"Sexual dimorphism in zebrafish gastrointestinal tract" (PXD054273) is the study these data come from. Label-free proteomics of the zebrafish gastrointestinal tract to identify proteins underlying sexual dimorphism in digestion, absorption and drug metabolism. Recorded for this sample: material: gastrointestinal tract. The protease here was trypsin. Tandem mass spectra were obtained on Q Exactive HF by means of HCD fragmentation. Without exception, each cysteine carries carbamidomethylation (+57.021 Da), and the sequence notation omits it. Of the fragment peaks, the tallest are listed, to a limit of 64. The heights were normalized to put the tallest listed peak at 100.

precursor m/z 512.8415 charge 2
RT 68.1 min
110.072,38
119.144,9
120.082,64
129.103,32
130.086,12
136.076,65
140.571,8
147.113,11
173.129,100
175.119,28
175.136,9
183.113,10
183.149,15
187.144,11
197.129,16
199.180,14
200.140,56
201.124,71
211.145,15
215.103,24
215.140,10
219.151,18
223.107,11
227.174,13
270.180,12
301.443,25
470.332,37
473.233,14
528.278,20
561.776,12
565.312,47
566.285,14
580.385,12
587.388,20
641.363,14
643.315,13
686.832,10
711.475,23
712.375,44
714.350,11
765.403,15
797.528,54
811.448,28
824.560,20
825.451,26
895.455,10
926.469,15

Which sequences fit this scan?
SLLLQPLLK (prob. 98%)

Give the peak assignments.
129.10 is y1-H2O, 130.09 is y1-NH3, 147.11 is y1, 173.13 is a2, 183.11 is b2-H2O, 201.12 is b2, 470.33 is y4, 711.48 is y6, 824.56 is y7
Further peaks fit a co-eluting peptide: VDVFGFVSR (2+, m/z 513.27): 175.12 is y1, 215.10 is b2, 565.31 is y5, 712.38 is y6, 811.45 is y7, 926.47 is y8